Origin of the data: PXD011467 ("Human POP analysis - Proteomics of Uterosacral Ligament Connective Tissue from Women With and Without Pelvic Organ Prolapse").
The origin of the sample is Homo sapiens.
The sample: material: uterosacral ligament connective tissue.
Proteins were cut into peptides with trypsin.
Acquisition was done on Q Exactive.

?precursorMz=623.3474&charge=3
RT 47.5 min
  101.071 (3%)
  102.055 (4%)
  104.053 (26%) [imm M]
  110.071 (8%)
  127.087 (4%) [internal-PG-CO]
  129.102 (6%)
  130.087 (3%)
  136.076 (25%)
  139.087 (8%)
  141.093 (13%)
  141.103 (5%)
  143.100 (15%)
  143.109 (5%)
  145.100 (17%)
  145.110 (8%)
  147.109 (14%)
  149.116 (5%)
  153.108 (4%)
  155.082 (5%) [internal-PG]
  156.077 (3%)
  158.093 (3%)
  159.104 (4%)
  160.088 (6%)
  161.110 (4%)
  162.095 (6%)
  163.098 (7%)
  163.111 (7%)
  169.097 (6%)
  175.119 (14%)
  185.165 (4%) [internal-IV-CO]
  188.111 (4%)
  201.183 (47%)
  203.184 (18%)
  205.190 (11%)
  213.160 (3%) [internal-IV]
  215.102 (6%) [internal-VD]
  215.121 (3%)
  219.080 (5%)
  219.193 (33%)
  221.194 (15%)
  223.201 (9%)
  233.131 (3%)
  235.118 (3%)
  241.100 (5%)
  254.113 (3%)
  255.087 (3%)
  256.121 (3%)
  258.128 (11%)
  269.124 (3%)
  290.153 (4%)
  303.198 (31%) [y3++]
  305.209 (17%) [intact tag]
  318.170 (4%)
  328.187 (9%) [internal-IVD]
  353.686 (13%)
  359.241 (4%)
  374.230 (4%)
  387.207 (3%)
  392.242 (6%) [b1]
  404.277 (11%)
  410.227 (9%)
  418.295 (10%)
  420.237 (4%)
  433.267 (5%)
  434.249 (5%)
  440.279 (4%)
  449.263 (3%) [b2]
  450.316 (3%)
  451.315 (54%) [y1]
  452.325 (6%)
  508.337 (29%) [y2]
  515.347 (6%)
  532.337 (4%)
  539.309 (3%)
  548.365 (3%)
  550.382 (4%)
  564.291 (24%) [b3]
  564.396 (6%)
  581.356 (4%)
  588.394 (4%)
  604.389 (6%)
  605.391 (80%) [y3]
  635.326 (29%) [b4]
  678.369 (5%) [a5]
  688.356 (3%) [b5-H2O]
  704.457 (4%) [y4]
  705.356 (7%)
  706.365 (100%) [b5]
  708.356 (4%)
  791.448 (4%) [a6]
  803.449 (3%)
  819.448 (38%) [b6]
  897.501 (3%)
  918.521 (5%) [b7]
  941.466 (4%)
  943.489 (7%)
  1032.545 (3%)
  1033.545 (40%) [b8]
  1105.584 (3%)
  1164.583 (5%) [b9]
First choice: (itraq8)-SGDAAIVDMVPGK(itraq8)
Certainty: secure
Monoisotopic mass: 1867.0335 Da
Mass error: -7.0 ppm
Intensity explained: 50%
Bonds covered: 12 of 12
Observed mass: 1867.020 Da